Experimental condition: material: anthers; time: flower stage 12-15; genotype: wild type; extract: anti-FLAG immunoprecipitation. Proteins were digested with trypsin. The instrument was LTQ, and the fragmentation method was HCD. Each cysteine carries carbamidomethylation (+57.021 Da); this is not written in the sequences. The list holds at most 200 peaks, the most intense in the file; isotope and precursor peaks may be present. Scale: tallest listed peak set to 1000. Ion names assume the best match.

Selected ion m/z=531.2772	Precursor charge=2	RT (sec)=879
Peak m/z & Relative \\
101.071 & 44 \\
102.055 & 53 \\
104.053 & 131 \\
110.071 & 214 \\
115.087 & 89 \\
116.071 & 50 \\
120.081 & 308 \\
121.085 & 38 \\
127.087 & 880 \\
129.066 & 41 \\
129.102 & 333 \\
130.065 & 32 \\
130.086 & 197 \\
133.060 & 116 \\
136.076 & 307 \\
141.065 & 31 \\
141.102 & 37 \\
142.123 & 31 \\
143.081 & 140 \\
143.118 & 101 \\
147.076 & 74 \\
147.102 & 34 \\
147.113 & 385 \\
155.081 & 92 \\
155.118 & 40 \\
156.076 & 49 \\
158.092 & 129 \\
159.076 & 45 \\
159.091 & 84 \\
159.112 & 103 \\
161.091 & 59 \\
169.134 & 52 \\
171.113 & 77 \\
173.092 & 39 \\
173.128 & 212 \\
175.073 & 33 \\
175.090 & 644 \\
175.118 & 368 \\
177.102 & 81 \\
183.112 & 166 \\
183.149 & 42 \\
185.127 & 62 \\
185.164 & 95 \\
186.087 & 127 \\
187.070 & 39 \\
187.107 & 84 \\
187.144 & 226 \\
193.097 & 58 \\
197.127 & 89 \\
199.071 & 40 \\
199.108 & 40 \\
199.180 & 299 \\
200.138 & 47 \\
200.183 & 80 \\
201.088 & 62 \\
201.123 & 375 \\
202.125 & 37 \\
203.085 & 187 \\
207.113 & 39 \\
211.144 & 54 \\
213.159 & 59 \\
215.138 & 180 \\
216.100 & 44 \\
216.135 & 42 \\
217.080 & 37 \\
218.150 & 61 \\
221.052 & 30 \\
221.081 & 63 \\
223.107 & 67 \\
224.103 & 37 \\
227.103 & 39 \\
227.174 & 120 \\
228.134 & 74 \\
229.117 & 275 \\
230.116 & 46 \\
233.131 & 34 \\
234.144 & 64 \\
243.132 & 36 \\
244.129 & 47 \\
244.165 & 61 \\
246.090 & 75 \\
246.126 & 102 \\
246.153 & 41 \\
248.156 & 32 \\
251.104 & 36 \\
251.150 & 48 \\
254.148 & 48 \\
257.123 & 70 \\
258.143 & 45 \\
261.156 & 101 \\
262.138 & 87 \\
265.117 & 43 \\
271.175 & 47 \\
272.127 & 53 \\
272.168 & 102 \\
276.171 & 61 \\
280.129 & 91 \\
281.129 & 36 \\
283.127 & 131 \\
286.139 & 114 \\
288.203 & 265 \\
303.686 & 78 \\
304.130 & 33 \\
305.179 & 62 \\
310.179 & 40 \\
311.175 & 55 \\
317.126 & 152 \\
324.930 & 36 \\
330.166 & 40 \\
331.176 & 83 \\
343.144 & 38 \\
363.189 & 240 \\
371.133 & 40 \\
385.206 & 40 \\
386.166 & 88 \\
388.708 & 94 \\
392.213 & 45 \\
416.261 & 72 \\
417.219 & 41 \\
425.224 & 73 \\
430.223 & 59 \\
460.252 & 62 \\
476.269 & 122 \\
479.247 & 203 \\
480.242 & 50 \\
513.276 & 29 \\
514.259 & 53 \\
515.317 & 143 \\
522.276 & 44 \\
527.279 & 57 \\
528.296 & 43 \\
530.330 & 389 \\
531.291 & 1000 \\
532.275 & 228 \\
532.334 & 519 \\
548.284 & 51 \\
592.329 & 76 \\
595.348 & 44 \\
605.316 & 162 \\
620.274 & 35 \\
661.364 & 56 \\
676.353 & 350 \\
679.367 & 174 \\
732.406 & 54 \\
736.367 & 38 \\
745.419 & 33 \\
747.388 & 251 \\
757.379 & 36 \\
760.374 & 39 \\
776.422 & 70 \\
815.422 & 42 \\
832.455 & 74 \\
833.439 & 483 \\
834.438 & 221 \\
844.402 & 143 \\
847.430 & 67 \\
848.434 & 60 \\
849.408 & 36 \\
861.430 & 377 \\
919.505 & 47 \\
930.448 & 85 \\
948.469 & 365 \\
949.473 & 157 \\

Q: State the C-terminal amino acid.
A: It is lysine (K).

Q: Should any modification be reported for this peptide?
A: No, nothing to report.

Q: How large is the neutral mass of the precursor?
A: 1060.540 Da, calculated as (m/z − 1.00728) × 2.

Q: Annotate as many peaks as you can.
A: 147.11 [y1 +K], 234.14 [y2 +S], 305.18 [y3 +A], 392.21 [y4 +S], 479.25 [y5 +S], 592.33 [y6 +L], 679.37 [y7 +S], 776.42 [y8 +P], 388.71 [y8^2+], 833.44 [y9 +G], 417.22 [y9^2+], 948.47 [y10 +D], 229.12 [b2 +ID], 286.14 [b3 +G], 757.38 [b8], 129.10 [y1-H2O], 130.09 [y1-NH3], 216.14 [y2-H2O], 661.36 [y7-H2O], 331.18 [y7-H2O^2+], 815.42 [y9-H2O], 930.45 [y10-H2O], 201.12 [a2], 258.14 [a3], 522.28 [prec-H2O^2+], 385.21 [int PSLS], 202.13 [a2 isotope], 834.44 [y9 isotope], 949.47 [y10 isotope]

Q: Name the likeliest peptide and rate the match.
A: IDGPSLSSASK - 0.99

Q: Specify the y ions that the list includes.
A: y1, y2, y3, y4, y5, y6, y7, y8, y9 and y10.

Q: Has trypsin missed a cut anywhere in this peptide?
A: No missed cleavages.

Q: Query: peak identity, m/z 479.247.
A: Ion: y5. m/z: 479.247. Corresponds to the last 5 residues (SSASK), charge 1+.

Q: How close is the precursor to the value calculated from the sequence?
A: theoretical_mz=531.2773; error=-0.2 ppm.